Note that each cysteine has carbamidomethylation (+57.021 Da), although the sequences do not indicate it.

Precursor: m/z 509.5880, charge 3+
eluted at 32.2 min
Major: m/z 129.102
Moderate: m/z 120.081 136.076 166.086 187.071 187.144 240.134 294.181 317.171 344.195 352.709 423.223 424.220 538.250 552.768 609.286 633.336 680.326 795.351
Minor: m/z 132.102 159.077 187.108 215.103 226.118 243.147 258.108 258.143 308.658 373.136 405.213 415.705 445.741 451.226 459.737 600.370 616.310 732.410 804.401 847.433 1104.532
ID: KNKFDVDAADEKF
Confidence in the match: 99%
Mods: none
Formula: C68H103N17O23
Calculated mass: 1525.7413 Da
Precursor error: +0.6 ppm
Intensity explained: 65%
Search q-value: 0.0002
What each peak is: y1 (166.09); y2 (294.18); y3 (423.22); y4 (538.25); y5 (609.29); y6 (680.33); y7 (795.35); b2 (243.15); b5 (633.34); b5^2+ (317.17); b6 (732.41); b7 (847.43); b7^2+ (424.22); b8^2+ (459.74); b10 (1104.53); b10^2+ (552.77); y3-18 (405.21); b2-17 (226.12); b5-17 (616.31); b5-17^2+ (308.66); b7-17^2+ (415.71); b8-17^2+ (451.23); int(DA-28) (159.08); int(DA) (187.07); int(DV-28) (187.11); int(DV) (215.10); int(EK-18) (240.13); int(DAA) (258.11); int(EK) (258.14); int(DAAD) (373.14); F immonium (120.08)

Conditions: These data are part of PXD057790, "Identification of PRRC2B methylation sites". The analysed material came from Homo sapiens. The sample: strain: HEK 293T; extract: chymotrypsin digest. The digest was prepared with chymotrypsin. Instrument = Q Exactive; fragmentation = HCD.